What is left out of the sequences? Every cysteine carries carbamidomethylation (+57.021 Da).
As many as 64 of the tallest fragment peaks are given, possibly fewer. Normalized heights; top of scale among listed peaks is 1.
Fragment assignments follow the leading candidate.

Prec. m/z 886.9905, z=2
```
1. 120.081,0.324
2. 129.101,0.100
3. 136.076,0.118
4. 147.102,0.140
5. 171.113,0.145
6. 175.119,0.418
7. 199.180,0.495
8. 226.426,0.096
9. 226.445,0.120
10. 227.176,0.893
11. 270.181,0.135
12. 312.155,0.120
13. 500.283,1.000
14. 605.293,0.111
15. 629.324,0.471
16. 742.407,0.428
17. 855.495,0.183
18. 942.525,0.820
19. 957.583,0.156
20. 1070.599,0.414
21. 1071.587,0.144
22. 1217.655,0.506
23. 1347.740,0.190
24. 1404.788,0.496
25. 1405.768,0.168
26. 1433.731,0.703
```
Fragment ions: 175.119: y1 +R; 500.283: y4 +PID; 629.324: y5 +E; 742.407: y6 +I; 855.495: y7 +L; 942.525: y8 +S; 1217.655: y10 +FQ; 1433.731: y12 +SE; 227.176: b2 +LL; 199.180: a2; 120.081: F immonium
Proposed peptide: LLISEFQSLIEPIDR (99%)
Monoisotopic mass: 1771.9720 Da | Intensity explained: 70% | Source protein: Quinolinate synthase, chloroplastic (LOC101246910, A0A3Q7FPY3) | Location: 98-112 | Protein's organism: Solanum lycopersicum

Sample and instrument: Taxonomy: Solanum lycopersicum. Enzyme: trypsin. The mass spectrometer used for acquisition was Q Exactive.